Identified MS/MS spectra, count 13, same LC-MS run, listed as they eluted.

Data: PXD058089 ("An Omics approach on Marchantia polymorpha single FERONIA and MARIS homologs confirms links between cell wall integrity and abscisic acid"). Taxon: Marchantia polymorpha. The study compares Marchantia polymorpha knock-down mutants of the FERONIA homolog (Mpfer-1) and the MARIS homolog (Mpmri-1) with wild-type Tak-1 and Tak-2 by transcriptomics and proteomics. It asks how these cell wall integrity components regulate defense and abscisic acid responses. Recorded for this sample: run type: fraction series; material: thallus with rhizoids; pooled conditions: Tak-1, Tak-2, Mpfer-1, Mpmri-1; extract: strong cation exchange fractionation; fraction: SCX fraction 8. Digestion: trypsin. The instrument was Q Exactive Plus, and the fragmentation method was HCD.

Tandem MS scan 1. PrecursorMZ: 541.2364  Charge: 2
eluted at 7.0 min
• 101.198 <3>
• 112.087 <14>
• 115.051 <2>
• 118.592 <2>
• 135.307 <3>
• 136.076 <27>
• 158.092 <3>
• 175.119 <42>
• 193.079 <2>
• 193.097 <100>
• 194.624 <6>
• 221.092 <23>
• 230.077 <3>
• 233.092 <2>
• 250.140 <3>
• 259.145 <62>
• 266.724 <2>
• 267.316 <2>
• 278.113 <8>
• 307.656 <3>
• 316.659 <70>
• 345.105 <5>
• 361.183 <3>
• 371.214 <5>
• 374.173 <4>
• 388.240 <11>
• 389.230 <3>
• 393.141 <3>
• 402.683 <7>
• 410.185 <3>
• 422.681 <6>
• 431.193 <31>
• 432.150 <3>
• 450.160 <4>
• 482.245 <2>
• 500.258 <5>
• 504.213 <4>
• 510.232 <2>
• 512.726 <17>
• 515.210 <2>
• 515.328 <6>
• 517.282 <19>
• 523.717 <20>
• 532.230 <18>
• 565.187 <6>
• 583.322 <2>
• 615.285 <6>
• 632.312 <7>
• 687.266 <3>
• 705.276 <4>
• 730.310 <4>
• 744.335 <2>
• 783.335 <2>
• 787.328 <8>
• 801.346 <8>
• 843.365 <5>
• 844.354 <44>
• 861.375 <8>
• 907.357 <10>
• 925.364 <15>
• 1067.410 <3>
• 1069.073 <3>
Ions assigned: 193.097 = a2, 316.659 = y5++, 844.354 = y8-NH3, 175.119 = y1, 431.193 = y8++, 136.076 = imm. Y, 221.092 = b2, 517.282 = y4, 532.230 = p-H2O++, 512.726 = y9++, 112.087 = imm. R-NH3, 388.240 = y3, 907.357 = b9, 787.328 = y7-NH3, 861.375 = y8, 278.113 = b3, 402.683 = y7++, 632.312 = y5, 615.285 = y5-NH3, 422.681 = y8-NH3++, 565.187 = b6, 500.258 = y4-NH3, 371.214 = y3-NH3, 843.365 = y8-H2O, 345.105 = int. GGDD, 730.310 = y6-NH3, 504.213 = y9-NH3++, 374.173 = y6++, 450.160 = b5, 307.656 = y5-H2O++, 158.092 = y1-NH3, 230.077 = int. GGD, 432.150 = b5-H2O, 393.141 = int. YGGD, 115.051 = int. GG
Call: GYGGDDEGRR (confident)
PTMs: none; Error: -0.2 ppm

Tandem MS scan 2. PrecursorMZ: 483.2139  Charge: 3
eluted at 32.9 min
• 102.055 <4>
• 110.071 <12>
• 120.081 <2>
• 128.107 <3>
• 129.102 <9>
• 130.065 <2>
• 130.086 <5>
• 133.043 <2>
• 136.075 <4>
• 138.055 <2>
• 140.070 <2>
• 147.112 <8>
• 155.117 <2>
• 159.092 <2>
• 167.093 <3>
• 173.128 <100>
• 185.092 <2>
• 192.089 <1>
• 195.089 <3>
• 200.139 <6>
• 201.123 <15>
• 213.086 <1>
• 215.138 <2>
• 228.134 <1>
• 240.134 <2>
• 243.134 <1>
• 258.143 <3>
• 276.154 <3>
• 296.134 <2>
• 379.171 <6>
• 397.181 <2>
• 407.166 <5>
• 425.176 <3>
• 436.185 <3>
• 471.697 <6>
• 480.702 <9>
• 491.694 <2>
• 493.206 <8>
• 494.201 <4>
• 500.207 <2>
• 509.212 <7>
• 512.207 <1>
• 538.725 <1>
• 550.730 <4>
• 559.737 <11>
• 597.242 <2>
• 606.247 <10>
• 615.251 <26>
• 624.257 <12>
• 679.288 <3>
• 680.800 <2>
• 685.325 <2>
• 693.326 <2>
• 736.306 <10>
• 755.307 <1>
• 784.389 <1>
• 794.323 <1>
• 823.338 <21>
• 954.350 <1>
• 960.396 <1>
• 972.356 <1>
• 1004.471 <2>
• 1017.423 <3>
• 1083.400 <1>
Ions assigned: 173.128 = a2, 615.251 = y11-H2O++, 823.338 = y7, 201.123 = b2, 624.257 = y11++, 110.071 = imm. H, 559.737 = y10++, 736.306 = y6, 129.102 = y1-H2O, 480.702 = y8++, 147.112 = y1, 493.206 = y4, 509.212 = y9++, 471.697 = y8-H2O++, 130.086 = y1-NH3, 102.055 = imm. E, 550.730 = y10-H2O++, 258.143 = y2-H2O, 679.288 = y5, 1017.423 = y9, 195.089 = int. GH, 436.185 = y3, 276.154 = y2, 167.093 = int. GH-CO, 425.176 = int. ETGH, 215.138 = int. LE-CO, 296.134 = int. TGH, 500.207 = y9-H2O++, 133.043 = imm. C(cam), 159.092 = imm. W, 680.800 = y12++, 243.134 = int. LE, 960.396 = y8
Call: SLETGHSGWGC(+57.02)EK (confident)
PTMs: carbamidomethylation on C11; Error: +0.1 ppm

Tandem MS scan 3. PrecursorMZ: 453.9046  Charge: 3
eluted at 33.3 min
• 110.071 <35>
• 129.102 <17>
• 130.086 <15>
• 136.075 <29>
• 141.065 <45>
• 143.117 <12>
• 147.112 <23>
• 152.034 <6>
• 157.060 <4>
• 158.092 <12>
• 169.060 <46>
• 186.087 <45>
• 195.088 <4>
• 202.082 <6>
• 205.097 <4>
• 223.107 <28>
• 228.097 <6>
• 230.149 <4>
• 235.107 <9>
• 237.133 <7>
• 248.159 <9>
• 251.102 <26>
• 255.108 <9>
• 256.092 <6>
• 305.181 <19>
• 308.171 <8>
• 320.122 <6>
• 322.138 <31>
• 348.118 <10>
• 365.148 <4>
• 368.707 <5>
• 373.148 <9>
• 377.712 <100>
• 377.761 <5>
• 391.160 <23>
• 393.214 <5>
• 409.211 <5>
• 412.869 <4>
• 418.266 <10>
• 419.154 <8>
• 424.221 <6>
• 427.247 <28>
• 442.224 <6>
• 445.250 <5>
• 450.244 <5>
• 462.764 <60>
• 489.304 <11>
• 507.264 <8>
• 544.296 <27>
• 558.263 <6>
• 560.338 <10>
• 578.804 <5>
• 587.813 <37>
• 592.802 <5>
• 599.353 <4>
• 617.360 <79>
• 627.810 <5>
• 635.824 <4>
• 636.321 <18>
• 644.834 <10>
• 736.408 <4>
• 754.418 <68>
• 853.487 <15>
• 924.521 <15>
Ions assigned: 377.712 = y8++, 617.360 = y7, 754.418 = y8, 462.764 = y10++, 169.060 = b2-NH3, 186.087 = b2, 587.813 = y12++, 110.071 = imm. H, 322.138 = int. SYA, 136.075 = imm. Y, 427.247 = y9++, 223.107 = int. SY-CO, 544.296 = y11++, 251.102 = int. SY, 147.112 = y1, 305.181 = y3, 636.321 = y13-NH3++, 129.102 = y1-H2O, 924.521 = y10, 130.086 = y1-NH3, 853.487 = y9, 158.092 = a2, 489.304 = y5, 560.338 = y6, 418.266 = y4, 644.834 = y13++, 248.159 = y2, 255.108 = b3-H2O, 235.107 = int. YA, 419.154 = b4-NH3, 308.171 = int. AVH, 237.133 = int. VH, 256.092 = b3-NH3, 202.082 = int. NS, 578.804 = y12-H2O++, 368.707 = y8-H2O++, 230.149 = y2-H2O, 635.824 = y13-H2O++, 736.408 = y8-H2O, 599.353 = y7-H2O, 195.088 = int. HG
Call: ANSYAVHGAALGTK (confident)
PTMs: none; Error: -1.7 ppm; Protein match: transketolase (AXG93_3340s1130, A0A176VV86)

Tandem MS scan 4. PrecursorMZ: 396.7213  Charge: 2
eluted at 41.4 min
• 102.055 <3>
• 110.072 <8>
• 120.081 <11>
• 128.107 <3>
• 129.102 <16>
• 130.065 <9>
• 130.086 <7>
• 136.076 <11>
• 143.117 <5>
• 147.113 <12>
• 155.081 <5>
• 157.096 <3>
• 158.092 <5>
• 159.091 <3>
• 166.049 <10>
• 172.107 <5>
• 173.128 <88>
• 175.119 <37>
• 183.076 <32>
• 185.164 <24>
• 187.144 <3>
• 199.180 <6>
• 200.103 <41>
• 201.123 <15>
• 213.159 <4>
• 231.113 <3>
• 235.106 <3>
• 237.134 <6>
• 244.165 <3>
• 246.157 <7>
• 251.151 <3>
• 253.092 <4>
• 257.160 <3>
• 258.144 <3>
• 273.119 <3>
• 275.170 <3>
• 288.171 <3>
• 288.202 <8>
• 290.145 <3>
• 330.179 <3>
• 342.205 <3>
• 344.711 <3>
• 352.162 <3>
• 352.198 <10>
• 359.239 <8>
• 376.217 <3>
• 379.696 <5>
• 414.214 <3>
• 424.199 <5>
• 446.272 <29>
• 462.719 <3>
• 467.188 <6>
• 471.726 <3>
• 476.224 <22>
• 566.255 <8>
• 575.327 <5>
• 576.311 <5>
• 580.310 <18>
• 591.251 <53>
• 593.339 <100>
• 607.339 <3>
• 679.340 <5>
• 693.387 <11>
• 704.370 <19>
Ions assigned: 593.339 = y5, 173.128 = int. SL-CO, 200.103 = b2, 175.119 = y1, 183.076 = b2-NH3, 446.272 = y4, 704.370 = y6-NH3, 201.123 = int. SL, 120.081 = imm. F, 352.198 = y6-H2O++, 359.239 = y3, 246.157 = y2, 575.327 = y5-H2O, 158.092 = y1-NH3, 576.311 = y5-NH3, 172.107 = a2, 288.171 = y5-H2O++, 235.106 = int. FS
Call: AQFSLAR (confident)
PTMs: none; Error: -1.2 ppm

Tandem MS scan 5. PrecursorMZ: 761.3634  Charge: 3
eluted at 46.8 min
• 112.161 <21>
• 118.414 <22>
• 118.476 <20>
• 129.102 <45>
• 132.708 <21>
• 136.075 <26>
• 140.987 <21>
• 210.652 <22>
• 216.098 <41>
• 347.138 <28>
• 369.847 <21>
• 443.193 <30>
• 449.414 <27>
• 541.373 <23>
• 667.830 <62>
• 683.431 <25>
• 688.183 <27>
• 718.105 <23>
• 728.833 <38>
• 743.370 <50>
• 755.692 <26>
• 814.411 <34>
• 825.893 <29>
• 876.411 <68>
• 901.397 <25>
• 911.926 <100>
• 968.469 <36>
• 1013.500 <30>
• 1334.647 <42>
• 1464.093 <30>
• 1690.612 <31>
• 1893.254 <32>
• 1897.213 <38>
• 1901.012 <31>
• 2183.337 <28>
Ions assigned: 911.926 = y18++, 876.411 = y17++, 667.830 = y13++, 743.370 = y7, 1334.647 = y13, 216.098 = b2, 968.469 = y19++, 814.411 = y8, 1013.500 = y10, 443.193 = b4-NH3, 825.893 = y16++, 347.138 = b3, 755.692 = p-NH3+++
Call: QSMIATGMQPSHQAASQAANPR (fairly confident)
PTMs: none; Error: -0.4 ppm

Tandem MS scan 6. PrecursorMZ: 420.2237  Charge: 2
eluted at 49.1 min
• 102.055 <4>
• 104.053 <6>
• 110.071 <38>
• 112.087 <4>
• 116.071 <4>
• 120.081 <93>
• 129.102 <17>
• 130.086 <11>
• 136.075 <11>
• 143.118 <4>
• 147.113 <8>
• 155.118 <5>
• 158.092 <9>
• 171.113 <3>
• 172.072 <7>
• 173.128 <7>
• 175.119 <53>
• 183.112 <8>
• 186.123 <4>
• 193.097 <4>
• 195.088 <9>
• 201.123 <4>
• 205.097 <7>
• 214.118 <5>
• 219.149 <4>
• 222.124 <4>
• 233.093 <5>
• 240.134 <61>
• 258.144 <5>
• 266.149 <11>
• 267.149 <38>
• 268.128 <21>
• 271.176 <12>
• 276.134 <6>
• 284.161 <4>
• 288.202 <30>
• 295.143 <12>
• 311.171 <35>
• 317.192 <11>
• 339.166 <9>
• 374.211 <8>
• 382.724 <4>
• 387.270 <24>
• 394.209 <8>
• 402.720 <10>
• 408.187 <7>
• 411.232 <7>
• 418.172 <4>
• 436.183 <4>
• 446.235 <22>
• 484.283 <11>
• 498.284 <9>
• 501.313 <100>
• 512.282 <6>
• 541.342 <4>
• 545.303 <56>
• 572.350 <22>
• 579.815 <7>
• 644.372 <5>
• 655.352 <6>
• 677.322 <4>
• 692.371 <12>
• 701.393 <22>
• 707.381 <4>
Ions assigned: 120.081 = imm. F, 545.303 = y5, 175.119 = y1, 267.149 = a2, 446.235 = y4, 295.143 = b2, 692.371 = y6, 317.192 = y3, 158.092 = y1-NH3, 394.209 = b3, 102.055 = imm. E, 112.087 = imm. R-NH3
Call: FFVEAAR (confident)
PTMs: none; Error: -1.1 ppm

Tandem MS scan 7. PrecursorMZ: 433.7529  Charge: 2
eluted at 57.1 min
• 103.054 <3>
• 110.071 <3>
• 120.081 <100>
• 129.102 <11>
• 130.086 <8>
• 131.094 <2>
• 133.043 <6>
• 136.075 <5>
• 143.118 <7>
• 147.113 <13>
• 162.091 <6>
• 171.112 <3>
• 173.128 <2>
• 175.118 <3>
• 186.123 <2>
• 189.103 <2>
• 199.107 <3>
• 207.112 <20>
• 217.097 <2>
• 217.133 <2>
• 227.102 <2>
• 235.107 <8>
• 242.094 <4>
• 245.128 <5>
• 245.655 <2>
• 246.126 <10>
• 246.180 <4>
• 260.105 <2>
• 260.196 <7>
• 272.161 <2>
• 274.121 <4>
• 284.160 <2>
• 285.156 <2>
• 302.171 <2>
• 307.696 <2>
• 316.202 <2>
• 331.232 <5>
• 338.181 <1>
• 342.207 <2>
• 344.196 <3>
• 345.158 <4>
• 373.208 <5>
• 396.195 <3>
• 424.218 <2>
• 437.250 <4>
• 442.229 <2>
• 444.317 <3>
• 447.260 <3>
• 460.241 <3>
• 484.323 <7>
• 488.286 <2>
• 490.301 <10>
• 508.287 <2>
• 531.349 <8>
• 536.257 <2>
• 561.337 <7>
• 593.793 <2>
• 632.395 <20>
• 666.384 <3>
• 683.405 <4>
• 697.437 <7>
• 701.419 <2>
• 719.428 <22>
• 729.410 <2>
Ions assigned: 120.081 = imm. F, 719.428 = y7, 207.112 = a2, 632.395 = y6, 147.113 = y1, 129.102 = y1-H2O, 130.086 = y1-NH3, 235.107 = b2, 531.349 = y5, 260.196 = y2, 331.232 = y3, 373.208 = int. TSLA, 444.317 = y4, 284.160 = int. TSL-H2O, 302.171 = int. TSL, 272.161 = int. SLA, 217.097 = b2-H2O, 701.419 = y7-H2O, 307.696 = y6-H2O++
Call: FSTSLALK (confident)
PTMs: none; Error: +0.4 ppm

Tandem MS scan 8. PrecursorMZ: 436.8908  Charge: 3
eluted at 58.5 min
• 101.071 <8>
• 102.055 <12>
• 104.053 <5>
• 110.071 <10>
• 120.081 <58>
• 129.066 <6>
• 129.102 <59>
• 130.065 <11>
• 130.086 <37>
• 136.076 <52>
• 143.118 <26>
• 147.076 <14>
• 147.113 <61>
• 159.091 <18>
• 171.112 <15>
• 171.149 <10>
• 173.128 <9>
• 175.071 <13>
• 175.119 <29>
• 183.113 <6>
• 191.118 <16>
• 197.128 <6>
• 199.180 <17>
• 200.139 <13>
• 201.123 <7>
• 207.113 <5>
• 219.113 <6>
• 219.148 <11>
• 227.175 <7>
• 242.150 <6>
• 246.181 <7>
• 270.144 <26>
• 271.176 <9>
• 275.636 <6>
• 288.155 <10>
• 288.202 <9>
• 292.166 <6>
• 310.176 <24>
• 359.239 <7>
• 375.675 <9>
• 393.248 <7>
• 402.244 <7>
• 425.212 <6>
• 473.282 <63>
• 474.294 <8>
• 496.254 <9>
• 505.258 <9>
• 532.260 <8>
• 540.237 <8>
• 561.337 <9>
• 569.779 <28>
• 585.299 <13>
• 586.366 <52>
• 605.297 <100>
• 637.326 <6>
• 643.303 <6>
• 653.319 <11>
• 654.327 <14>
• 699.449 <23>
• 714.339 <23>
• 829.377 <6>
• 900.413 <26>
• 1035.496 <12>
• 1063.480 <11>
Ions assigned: 605.297 = y9++, 147.113 = y1, 129.102 = y1-H2O, 136.076 = imm. Y, 130.086 = y1-NH3, 569.779 = y8++, 143.118 = a2, 310.176 = y2, 159.091 = imm. W, 171.112 = b2, 147.076 = y2-NH3++, 102.055 = imm. E, 496.254 = y3, 505.258 = y7++, 292.166 = y2-H2O
Call: VAERLDEWYK (confident)
PTMs: none; Error: -0.3 ppm

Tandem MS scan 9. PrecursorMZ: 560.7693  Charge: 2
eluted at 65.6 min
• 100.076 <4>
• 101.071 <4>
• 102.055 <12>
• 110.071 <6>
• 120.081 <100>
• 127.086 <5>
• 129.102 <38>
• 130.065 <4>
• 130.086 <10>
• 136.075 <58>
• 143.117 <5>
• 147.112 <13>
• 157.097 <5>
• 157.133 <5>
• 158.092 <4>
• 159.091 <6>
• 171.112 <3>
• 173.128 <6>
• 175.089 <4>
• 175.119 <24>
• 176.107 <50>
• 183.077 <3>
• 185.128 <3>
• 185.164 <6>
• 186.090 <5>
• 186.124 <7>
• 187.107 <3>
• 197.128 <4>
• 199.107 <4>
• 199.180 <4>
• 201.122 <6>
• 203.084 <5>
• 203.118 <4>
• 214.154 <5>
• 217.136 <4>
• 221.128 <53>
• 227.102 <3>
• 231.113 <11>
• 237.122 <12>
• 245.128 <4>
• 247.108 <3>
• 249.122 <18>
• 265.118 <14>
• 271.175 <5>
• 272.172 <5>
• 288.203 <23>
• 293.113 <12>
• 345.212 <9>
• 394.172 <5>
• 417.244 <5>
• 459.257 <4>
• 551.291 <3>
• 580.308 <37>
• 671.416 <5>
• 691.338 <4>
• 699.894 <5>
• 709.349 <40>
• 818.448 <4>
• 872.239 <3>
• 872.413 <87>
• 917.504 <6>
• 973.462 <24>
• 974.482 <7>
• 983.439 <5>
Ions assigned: 120.081 = imm. F, 872.413 = y6, 136.075 = imm. Y, 221.128 = a2, 709.349 = y5, 580.308 = y4, 973.462 = y7, 175.119 = y1, 288.203 = y2, 249.122 = b2, 265.118 = int. TY, 237.122 = int. TY-CO, 102.055 = imm. E, 293.113 = int. YE, 231.113 = b2-H2O, 271.175 = y2-NH3, 417.244 = y3, 394.172 = b3-H2O, 158.092 = y1-NH3, 691.338 = y5-H2O, 247.108 = int. TY-H2O
Call: FTYEYELR (confident)
PTMs: none; Error: +0.3 ppm

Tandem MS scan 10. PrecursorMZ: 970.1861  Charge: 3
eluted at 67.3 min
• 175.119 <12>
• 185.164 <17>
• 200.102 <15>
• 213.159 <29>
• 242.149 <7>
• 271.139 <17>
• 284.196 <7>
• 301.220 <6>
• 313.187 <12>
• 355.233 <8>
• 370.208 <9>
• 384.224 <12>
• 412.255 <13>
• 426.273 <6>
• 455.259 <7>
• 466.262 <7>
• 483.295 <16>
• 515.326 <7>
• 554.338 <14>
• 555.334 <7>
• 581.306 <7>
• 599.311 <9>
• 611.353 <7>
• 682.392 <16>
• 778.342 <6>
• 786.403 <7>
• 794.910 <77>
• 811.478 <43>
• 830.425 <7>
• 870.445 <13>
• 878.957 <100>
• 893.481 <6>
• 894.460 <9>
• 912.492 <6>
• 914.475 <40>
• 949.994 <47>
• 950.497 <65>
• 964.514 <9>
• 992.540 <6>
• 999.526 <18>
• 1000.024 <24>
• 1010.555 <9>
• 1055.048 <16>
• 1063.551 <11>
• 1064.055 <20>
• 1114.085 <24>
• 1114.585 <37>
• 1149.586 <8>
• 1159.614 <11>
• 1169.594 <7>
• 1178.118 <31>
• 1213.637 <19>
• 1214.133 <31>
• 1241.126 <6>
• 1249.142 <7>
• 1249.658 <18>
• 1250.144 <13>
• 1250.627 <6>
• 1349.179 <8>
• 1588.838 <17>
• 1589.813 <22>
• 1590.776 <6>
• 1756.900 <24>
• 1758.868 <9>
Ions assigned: 878.957 = y19++, 794.910 = y17++, 950.497 = y21++ iso1, 949.994 = y21++, 811.478 = y9, 914.475 = y20++, 1114.585 = y24++ iso1, 1214.133 = y27++ iso1, 1178.118 = y26++, 213.159 = b2, 1000.024 = y22++ iso1, 1114.085 = y24++, 1756.900 = y19, 1064.055 = y23++ iso1, 1213.637 = y27++, 999.526 = y22++, 185.164 = a2, 1588.838 = y17, 271.139 = int. AQA, 1055.048 = y23-NH3++, 682.392 = b8, 483.295 = b5, 200.102 = int. AQ, 554.338 = b6, 412.255 = b4, 870.445 = y19-NH3++, 175.119 = y1, 313.187 = int. LAQ, 384.224 = int. LAQA, 1159.614 = y12, 1063.551 = y23++, 964.514 = p-NH3+++, 894.460 = b10-NH3, 1010.555 = b11, 370.208 = int. QVAA, 1149.586 = y25++, 284.196 = b3, 786.403 = y17-NH3++, 1169.594 = y26-NH3++, 242.149 = int. VAA, 1249.142 = y28++, 830.425 = y18++, 515.326 = y5, 466.262 = b5-NH3, 611.353 = b7, 992.540 = b11-H2O, 893.481 = b10-H2O
Call: VLAQAAGATQVAAPAPGSTSPNHPGAAAGLVR (confident)
PTMs: none; Error: +1.7 ppm; Protein match: alanine transaminase (AXG93_4620s2190, A0A176VX62)

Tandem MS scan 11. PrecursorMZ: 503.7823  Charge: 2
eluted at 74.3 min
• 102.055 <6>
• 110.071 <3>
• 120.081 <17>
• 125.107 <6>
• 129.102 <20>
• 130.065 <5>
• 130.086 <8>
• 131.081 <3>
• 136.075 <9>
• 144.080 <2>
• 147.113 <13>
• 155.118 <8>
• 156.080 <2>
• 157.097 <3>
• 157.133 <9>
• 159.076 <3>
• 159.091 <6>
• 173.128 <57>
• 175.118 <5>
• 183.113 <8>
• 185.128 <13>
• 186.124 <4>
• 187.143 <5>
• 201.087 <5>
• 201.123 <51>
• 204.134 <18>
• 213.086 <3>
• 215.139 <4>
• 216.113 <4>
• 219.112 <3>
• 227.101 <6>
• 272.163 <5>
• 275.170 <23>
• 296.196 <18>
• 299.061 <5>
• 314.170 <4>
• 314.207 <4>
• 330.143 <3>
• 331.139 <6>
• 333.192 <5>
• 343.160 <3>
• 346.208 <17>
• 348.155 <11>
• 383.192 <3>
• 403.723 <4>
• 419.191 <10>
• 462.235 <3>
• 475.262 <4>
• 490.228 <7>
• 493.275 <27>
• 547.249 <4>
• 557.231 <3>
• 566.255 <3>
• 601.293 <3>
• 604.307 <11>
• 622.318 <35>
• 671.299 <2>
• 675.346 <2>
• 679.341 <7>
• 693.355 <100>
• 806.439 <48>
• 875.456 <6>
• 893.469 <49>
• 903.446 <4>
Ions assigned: 693.355 = y7, 173.128 = a2, 201.123 = b2, 893.469 = y9, 806.439 = y8, 622.318 = y6, 493.275 = y5, 275.170 = y3, 129.102 = y1-H2O, 204.134 = y2, 296.196 = b3-H2O, 346.208 = y4, 120.081 = imm. F, 185.128 = int. IA, 147.113 = y1, 348.155 = int. AEF, 604.307 = y6-H2O, 419.191 = int. AEFA, 157.133 = int. IA-CO, 183.113 = b2-H2O, 130.086 = y1-NH3, 102.055 = imm. E, 875.456 = y9-H2O, 201.087 = int. AE, 314.207 = b3, 186.124 = y2-H2O, 314.170 = int. IAE, 403.723 = y8++, 219.112 = int. FA, 330.143 = int. AEF-H2O, 675.346 = y7-H2O
Call: LSIAEFAAGK (confident)
PTMs: none; Error: +0.5 ppm

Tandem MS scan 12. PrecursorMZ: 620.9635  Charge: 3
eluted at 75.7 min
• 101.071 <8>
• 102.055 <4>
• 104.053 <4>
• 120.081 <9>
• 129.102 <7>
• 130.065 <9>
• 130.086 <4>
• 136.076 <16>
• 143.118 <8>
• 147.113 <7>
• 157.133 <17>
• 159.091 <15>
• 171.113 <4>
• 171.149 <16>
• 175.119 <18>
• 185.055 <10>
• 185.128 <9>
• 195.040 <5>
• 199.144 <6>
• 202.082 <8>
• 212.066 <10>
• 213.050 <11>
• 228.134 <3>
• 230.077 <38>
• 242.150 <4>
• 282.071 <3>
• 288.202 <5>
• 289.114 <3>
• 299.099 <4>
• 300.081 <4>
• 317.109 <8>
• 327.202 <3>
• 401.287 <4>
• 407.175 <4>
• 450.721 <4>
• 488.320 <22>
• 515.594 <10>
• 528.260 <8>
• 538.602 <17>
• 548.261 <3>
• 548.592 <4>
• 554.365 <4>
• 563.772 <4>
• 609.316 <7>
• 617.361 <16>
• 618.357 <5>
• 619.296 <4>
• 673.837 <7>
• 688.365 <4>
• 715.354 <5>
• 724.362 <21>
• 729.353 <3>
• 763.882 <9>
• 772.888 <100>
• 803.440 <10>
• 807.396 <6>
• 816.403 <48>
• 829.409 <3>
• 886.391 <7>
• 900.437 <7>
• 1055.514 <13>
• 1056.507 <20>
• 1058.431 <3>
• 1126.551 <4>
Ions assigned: 772.888 = y12++, 816.403 = y13++, 230.077 = b2, 488.320 = y4, 724.362 = y11++, 175.119 = y1, 617.361 = y5, 159.091 = imm. W, 213.050 = b2-NH3, 803.440 = y6, 515.594 = y12+++, 212.066 = b2-H2O, 763.882 = y12-H2O++, 202.082 = a2, 317.109 = b3, 609.316 = y9++, 673.837 = y10++, 807.396 = y13-H2O++, 288.202 = y2, 715.354 = y11-H2O++, 102.055 = imm. E, 299.099 = b3-H2O, 300.081 = b3-NH3, 401.287 = y3, 1058.431 = b9, 289.114 = a3
Call: DNSPTEREEWESIIR (confident)
PTMs: none; Error: +2.0 ppm; Protein match: PGG domain-containing protein (AXG93_3986s1160, A0A176VS49)

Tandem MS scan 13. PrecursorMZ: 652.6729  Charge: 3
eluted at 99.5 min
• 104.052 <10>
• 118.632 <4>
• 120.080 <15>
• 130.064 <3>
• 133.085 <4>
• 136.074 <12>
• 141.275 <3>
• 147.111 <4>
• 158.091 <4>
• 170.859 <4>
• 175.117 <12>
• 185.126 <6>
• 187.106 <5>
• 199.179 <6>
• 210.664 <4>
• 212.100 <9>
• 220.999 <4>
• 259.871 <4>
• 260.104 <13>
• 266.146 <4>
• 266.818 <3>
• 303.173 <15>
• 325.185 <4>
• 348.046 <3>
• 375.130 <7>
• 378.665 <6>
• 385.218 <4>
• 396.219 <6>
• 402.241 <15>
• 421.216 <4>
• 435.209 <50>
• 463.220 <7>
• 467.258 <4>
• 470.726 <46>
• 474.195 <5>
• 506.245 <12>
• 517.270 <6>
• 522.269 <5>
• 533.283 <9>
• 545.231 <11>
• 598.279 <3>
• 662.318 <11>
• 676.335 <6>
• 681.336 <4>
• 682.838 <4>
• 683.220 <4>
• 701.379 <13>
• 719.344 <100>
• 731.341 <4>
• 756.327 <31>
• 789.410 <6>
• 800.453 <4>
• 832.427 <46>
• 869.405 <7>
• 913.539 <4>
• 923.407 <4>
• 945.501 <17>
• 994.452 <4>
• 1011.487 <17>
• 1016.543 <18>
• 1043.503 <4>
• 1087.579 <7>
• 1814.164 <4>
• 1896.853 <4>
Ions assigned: 719.344 = y7, 832.427 = y8, 756.327 = b7, 1016.543 = y10, 945.501 = y9, 1011.487 = b10, 303.173 = y3, 402.241 = y4, 260.104 = b2, 175.117 = y1, 545.231 = b5, 662.318 = y6, 104.052 = imm. M, 533.283 = y5, 212.100 = int. PN, 869.405 = b8, 1087.579 = y11, 375.130 = b3, 396.219 = int. APNL, 185.126 = int. LA, 474.195 = b4, 467.258 = int. PNLAA, 994.452 = b10-NH3, 385.218 = y4-NH3, 923.407 = b9-NH3, 325.185 = int. PNL, 158.091 = y1-NH3
Call: MQDVAPNLAALIGEMVGAR (confident)
PTMs: none; Error: +0.0 ppm; Protein match: Nucleolar protein 56 (AXG93_2415s1090, A0A176VUP9)